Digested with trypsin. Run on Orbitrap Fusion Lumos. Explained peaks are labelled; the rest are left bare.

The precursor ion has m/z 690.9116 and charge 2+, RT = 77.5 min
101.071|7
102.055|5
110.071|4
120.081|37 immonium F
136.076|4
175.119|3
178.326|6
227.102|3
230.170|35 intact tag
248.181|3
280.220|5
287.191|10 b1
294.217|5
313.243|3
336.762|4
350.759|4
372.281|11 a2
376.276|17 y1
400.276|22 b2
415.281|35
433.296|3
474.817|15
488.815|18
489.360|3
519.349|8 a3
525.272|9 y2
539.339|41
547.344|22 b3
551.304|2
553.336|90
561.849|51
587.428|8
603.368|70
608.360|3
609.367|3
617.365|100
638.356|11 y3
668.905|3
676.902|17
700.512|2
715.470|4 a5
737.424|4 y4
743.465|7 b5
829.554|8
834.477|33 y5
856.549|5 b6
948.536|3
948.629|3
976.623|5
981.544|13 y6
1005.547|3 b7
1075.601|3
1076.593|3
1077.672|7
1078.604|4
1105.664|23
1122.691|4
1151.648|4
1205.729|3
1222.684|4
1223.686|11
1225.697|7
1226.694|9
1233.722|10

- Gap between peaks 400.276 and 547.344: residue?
  Gap of 147.068 observed, consistent with residue mass 147.068 for phenylalanine (F).

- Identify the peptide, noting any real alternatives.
  [+229.1629]-GIFPVLC[+45.9877]K[+229.1629]
Confidence: 0.99